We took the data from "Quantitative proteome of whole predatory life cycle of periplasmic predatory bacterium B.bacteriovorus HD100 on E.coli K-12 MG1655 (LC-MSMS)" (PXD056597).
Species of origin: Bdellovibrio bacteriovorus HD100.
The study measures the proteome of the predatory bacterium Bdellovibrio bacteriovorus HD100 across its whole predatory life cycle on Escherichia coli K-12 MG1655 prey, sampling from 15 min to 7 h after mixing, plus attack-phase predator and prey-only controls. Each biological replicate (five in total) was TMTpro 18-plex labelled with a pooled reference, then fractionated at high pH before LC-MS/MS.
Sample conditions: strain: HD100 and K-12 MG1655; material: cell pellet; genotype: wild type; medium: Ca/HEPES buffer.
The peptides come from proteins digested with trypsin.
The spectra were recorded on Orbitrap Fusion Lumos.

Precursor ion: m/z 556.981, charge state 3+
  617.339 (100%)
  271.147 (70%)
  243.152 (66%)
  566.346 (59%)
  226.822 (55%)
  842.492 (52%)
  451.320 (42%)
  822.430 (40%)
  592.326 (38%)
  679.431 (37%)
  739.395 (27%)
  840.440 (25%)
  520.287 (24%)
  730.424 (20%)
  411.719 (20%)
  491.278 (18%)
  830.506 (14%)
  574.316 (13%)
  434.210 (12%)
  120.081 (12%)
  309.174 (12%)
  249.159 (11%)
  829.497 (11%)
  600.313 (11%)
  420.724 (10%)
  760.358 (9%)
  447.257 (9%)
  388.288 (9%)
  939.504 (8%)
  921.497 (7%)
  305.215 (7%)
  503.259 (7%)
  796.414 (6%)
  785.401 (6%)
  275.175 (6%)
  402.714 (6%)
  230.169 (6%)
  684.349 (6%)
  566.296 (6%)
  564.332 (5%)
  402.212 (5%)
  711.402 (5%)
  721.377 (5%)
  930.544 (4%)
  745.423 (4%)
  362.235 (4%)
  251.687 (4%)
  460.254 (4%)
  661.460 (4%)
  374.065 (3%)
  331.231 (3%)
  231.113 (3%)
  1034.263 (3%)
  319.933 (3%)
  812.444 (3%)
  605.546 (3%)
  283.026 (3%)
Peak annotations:
m/z 520.287: y4
m/z 617.339: y5 +P
m/z 309.174: y5^2+
m/z 730.424: y6 +L
m/z 829.497: y7 +V
m/z 930.544: y8 +T
m/z 362.235: b1 +[TMTpro]-G
m/z 491.278: b2 +E
m/z 592.326: b3 +T
m/z 739.395: b4 +F
m/z 840.440: b5 +T
m/z 939.504: b6 +V
m/z 503.259: y4-17
m/z 600.313: y5-17
m/z 574.316: b3-18
m/z 721.377: b4-18
m/z 822.430: b5-18
m/z 921.497: b6-18
m/z 564.332: a3
m/z 711.402: a4
m/z 812.444: a5
m/z 120.081: imm F
m/z 305.215: intact tag
Candidate: [TMTpro]-GETFTVLPPTFR
How sure: 0.99
Modifications: a TMTpro tag on the N-terminus; Chemical formula: C72[13C]7H122N16[15N]2O21; Bond coverage: 8 of 11; Source protein: Phenylalanine--tRNA ligase beta subunit (pheT, Q6MMJ1); Residues: 445-456; Protein's organism: Bdellovibrio bacteriovorus; Residues whose order the peaks leave open: P9-R12